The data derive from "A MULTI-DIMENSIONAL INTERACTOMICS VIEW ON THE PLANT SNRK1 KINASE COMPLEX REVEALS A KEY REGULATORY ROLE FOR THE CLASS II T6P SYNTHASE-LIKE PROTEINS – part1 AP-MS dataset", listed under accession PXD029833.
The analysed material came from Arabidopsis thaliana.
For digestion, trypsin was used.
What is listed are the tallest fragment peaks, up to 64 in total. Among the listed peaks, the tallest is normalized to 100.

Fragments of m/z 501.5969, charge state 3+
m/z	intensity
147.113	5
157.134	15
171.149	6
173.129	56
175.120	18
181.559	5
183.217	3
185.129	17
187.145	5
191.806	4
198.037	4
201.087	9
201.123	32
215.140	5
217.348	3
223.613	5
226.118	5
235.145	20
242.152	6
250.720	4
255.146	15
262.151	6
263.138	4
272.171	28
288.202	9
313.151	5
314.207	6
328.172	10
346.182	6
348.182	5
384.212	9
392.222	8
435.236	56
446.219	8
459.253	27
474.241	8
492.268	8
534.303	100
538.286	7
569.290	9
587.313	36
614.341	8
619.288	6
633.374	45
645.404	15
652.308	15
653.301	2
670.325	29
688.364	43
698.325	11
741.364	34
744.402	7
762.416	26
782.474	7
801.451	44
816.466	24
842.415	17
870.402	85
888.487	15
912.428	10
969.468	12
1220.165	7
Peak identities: 175.12 y1 +R; 272.17 y2 +P; 435.24 y3 +Y; 534.30 y4 +V; 633.37 y5 +V; 762.42 y6 +E; 328.17 b3 +NGR; 569.29 b6 +PSG; 670.33 b7 +T; 741.36 b8 +A; 870.40 b9 +E; 969.47 b10 +V; 255.15 y2-17; 744.40 y6-18; 652.31 b7-18; 653.30 b7-17; 842.42 a9; 201.09 int(AE); 235.15 int(VY-28); 263.14 int(VY)
Sequence: NGRPSGTAEVVYPR, probability 99%
Formula: C64H103N21O21
Explained intensity: 51%
Bond coverage: 9 of 13
Precursor neutral mass: 1501.769 Da
Order taken from the database: N1-R3, P4-G6